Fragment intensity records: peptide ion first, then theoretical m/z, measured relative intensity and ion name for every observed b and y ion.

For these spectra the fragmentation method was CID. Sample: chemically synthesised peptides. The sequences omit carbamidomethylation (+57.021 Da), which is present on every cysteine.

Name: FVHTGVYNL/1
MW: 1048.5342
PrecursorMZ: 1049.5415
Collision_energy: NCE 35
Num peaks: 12
384.203 121 b3
409.208 18 y3
485.251 186 b4
508.277 11 y4
542.272 148 b5
565.298 19 y5
641.341 985 b6
666.346 240 y6
803.405 999 y7
804.404 915 b7
902.473 39 y8
918.447 861 b8

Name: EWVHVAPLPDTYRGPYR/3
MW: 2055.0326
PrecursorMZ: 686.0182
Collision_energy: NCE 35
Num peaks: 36
316.129 19 b2
324.682 1 y5++
326.166 1 b5++
338.182 2 y2
406.214 3 y6++
415.198 11 b3
435.235 8 y3
456.738 242 y7++
492.257 14 y4
514.251 2 y8++
515.279 2 b9++
552.257 53 b4
562.778 34 y9++
572.793 6 b10++
619.320 6 y10++
623.317 29 b11++
648.358 4 y5
651.325 150 b5
667.846 451 y11++
703.365 999 y12++
722.362 62 b6
752.899 473 y13++
782.899 5 b13++
811.410 2 b14++
811.421 2 y6
819.415 2 b7
821.428 333 y14++
870.963 98 y15++
912.469 14 y7
932.499 20 b8
941.468 25 b16++
1027.496 2 y8
1029.552 1 b9
1124.548 1 y9
1144.579 25 b10
1334.685 2 y11

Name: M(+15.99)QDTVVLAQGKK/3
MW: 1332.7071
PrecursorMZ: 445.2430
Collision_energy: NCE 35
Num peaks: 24
147.113 32 y1
266.166 138 y5++
275.208 10 y2
276.101 84 b2
322.708 251 y6++
332.229 88 y3
372.242 336 y7++
391.128 48 b3
421.777 83 y8++
460.288 152 y4
472.300 508 y9++
492.176 52 b4
529.814 999 y10++
531.325 416 y5
591.244 223 b5
593.843 246 y11++
594.308 246 b11++
644.409 297 y6
690.313 271 b6
743.477 61 y7
803.397 53 b7
874.434 10 b8
1002.492 7 b9
1059.514 9 b10

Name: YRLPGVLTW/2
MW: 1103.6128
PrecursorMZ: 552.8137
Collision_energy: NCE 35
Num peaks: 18
205.097 394 y1
306.145 521 y2
320.172 61 b2
400.245 24 b7++
419.229 354 y3
433.256 300 b3
450.769 421 b8++
471.282 2 y8++
518.297 17 y4
530.309 74 b4
575.319 5 y5
587.330 20 b5
672.372 289 y6
686.398 671 b6
785.456 80 y7
799.482 831 b7
900.530 999 b8
941.557 1 y8

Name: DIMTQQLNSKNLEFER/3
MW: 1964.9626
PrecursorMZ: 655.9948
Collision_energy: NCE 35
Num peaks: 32
226.119 7 y3++
229.118 71 b2
304.162 15 y2
347.182 4 y5++
360.159 39 b3
451.230 88 y3
461.206 23 b4
468.251 33 y7++
511.767 29 y8++
568.788 90 y9++
580.273 458 y4
580.292 458 b10++
589.265 104 b5
625.330 66 y10++
637.314 200 b11++
689.360 51 y11++
693.357 41 y5
693.856 242 b12++
717.324 39 b6
753.389 103 y12++
758.377 70 b13++
803.913 387 y13++
807.400 60 y6
830.408 34 b7
831.911 11 b14++
869.433 999 y14++
896.433 18 b15++
944.451 15 b8
1022.527 7 y8
1031.483 8 b9
1136.569 4 y9
1249.654 3 y10

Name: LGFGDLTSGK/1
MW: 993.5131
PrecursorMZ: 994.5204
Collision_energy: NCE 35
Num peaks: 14
291.166 85 y3
318.181 12 b3
375.203 15 b4
392.214 492 y4
490.230 260 b5
505.298 999 y5
603.314 247 b6
620.325 182 y6
677.346 452 y7
704.361 265 b7
791.393 170 b8
824.415 918 y8
848.415 287 b9
881.436 369 y9

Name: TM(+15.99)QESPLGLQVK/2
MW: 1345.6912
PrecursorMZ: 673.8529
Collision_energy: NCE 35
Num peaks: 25
246.181 79 y2
249.090 217 b2
329.218 12 y6++
374.240 235 y3
377.149 125 b3
421.261 4 y8++
485.782 15 y9++
487.324 120 y4
506.192 412 b4
544.345 476 y5
549.811 108 y10++
593.224 278 b5
623.329 154 y11++
657.429 217 y6
690.276 21 b6
754.482 979 y7
803.360 176 b7
841.514 859 y8
860.382 109 b8
970.557 416 y9
973.466 340 b9
1098.615 999 y10
1101.525 181 b10
1200.593 165 b11
1245.651 5 y11

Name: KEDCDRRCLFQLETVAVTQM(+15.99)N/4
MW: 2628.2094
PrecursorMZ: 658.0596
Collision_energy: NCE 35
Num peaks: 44
187.090 1 b3++
258.145 5 b2
267.105 1 b4++
268.782 3 b6+++
280.096 239 y2
324.618 7 b5++
373.172 34 b3
374.159 22 b8+++
408.155 78 y3
480.719 4 b7++
503.563 14 b11+++
509.202 321 y4
533.202 11 b4
541.257 68 b12+++
608.271 243 y5
648.229 22 b5
650.977 8 b15+++
661.336 20 y16+++
679.308 195 y6
690.811 21 b10++
699.679 32 y17+++
741.361 747 b18+++
754.840 47 b11++
778.376 999 y7
791.365 35 y19+++
804.331 19 b6
811.382 62 b12++
875.904 150 b13++
879.424 40 y8
913.450 26 y15++
926.427 134 b14++
960.432 8 b7
975.962 156 b15++
991.501 8 y16++
1008.467 7 y9
1011.480 285 b16++
1061.014 112 b17++
1111.538 12 b18++
1120.462 3 b8
1121.551 3 y10
1129.030 1 y18++
1175.568 5 b19++
1186.543 5 y19++
1233.546 1 b9

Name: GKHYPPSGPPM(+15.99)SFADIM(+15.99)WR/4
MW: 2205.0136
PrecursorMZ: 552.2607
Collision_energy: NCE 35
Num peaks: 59
162.095 1 b3++
162.753 1 b4+++
175.119 23 y1
181.103 7 y2++
186.124 5 b2
195.104 3 b5+++
227.455 18 b6+++
254.620 14 y3++
275.473 4 b8+++
292.153 6 b5++
307.824 8 b9+++
311.163 82 y4++
323.183 7 b3
340.175 41 b10+++
361.198 133 y2
368.676 77 y5++
384.195 9 b7++
389.187 198 b11+++
404.195 178 y6++
412.706 280 b8++
418.197 169 b12+++
461.233 999 b9++
467.220 303 b13+++
477.729 67 y7++
486.246 60 b4
490.899 624 b14+++
508.234 337 y3
521.245 55 y8++
529.242 346 b15+++
566.936 98 b16+++
583.277 298 b11++
583.299 298 b5
594.762 40 y9++
615.948 212 b17+++
621.318 151 y4
626.793 538 b12++
674.306 37 y17+++
677.975 87 b18+++
680.352 21 b6
691.815 83 y11++
700.327 350 b13++
717.005 31 y18+++
720.326 29 y12++
735.845 126 b14++
736.345 624 y5
763.842 22 y13++
767.383 9 b7
793.359 262 b15++
807.382 645 y6
812.368 11 y14++
824.405 2 b8
849.901 43 b16++
860.895 15 y15++
923.419 24 b17++
942.426 1 y16++
954.450 20 y7
1016.458 1 b18++
1018.510 1 b10
1041.482 34 y8

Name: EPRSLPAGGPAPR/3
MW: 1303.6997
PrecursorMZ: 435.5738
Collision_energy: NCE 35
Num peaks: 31
172.108 2 y3++
175.119 48 y1
192.106 2 b3++
220.634 999 y4++
227.103 19 b2
249.145 384 y5++
272.172 149 y2
277.656 495 y6++
292.164 8 b5++
313.174 12 y7++
340.690 74 b6++
343.209 119 y3
361.701 754 y8++
376.208 141 b7++
383.204 15 b3
404.719 187 b8++
418.243 138 y9++
440.262 807 y4
470.236 9 b4
481.756 9 b10++
497.283 237 y5
517.275 26 b11++
539.809 19 y11++
554.305 533 y6
583.320 126 b5
625.342 144 y7
680.373 6 b6
722.394 27 y8
751.410 82 b7
808.431 33 b8
865.453 61 b9

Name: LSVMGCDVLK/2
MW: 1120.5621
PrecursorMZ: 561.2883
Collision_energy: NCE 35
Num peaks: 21
201.123 92 b2
260.197 118 y2
300.192 166 b3
317.665 11 y5++
346.176 6 y6++
359.265 65 y3
411.696 28 y7++
431.232 187 b4
461.230 442 y8++
474.292 84 y4
488.254 42 b5
504.746 60 y9++
634.323 144 y5
648.284 15 b6
691.344 999 y6
763.311 46 b7
822.385 770 y7
862.380 569 b8
921.453 413 y8
975.464 100 b9
1008.485 85 y9